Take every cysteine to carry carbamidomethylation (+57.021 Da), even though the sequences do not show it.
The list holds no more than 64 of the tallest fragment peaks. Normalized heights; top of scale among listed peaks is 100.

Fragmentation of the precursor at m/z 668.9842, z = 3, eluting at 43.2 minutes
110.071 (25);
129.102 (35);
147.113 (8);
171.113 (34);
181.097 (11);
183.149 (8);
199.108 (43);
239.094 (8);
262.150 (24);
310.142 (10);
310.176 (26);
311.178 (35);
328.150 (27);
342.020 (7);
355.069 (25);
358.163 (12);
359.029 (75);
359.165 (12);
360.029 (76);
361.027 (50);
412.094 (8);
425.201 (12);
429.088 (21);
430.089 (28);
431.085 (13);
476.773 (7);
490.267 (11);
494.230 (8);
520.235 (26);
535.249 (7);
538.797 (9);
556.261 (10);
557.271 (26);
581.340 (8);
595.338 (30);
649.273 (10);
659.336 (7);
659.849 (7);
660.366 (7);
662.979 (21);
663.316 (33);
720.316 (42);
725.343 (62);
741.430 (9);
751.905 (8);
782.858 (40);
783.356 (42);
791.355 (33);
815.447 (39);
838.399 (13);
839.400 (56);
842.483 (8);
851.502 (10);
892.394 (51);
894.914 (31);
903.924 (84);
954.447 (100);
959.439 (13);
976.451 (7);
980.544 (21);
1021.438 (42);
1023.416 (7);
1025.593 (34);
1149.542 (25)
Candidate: PTELDGGSVKETAAEEESR
How sure: 0.99
Other candidates: none
Modifications: none
Calculated mass: 2003.9284 Da
Precursor mass error: +1.2 ppm
Backbone bonds with an ion: 13 of 18
Taxon: Homo sapiens
Observed mass: 2003.931 Da
Residues the ladder does not order: G6-V9, S18-R19
Ion assignments: y2 at 262.150, y4 at 520.235, y5 at 649.273, y6 at 720.316, y7 at 791.355, y8 at 892.394, y9 at 1021.438, y10 at 1149.542, y14²⁺ at 725.343, y15²⁺ at 782.858, y16²⁺ at 839.400, y17²⁺ at 903.924, y18²⁺ at 954.447, b2 at 199.108, b3 at 328.150, b5 at 556.261, b11²⁺ at 557.271, y17-H2O²⁺ at 894.914, b2-H2O at 181.097, b3-H2O at 310.142, b9-H2O at 838.399, a2 at 171.113, precursor-H2O³⁺ at 662.979, precursor-NH3³⁺ at 663.316, int ELD at 358.163, y15²⁺ M+1 at 783.356

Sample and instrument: The sample is from Homo sapiens. Fragmentation = HCD.